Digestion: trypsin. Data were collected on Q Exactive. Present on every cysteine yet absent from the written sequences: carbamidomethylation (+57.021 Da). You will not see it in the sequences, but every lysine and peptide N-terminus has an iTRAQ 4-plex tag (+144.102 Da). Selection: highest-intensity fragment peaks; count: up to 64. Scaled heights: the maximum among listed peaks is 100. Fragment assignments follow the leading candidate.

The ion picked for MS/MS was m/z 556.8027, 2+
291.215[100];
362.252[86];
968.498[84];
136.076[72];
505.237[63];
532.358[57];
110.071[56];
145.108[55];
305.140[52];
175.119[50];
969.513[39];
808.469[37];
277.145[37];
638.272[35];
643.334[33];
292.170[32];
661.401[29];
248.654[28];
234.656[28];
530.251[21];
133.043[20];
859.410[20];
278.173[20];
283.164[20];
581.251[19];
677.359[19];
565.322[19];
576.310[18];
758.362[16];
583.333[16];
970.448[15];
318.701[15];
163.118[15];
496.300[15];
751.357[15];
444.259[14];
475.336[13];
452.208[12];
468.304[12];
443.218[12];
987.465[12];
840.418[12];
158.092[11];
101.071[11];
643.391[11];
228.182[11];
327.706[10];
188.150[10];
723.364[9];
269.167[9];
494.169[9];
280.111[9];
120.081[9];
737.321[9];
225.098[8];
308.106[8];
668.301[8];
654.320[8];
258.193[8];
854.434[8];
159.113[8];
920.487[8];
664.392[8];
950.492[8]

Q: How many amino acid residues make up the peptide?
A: Peptide length = 7 residues.

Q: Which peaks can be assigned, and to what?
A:
- 120.081: imm(F)
- 133.043: imm(C(cam))
- 145.108: intact tag
- 277.145: a1
- 291.215: y1
- 305.140: b1
- 362.252: y2
- 452.208: b2
- 475.336: y3
- 532.358: y4
- 581.251: b3
- 638.272: b4
- 643.391: y5-H2O
- 661.401: y5
- 723.364: a5
- 751.357: b5
- 808.469: y6

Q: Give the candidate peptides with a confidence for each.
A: CFEGIAK (prob. 99%)

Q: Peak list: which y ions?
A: y1, y2, y3, y4, y5 and y6.

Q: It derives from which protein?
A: Dynein axonemal heavy chain 3 (Dnah3, Q8BW94), residues 1169 to 1175; it is shared, with other genes numbering 4.

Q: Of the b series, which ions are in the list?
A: b1, b2, b3, b4 and b5.

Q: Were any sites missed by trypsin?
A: Zero missed sites.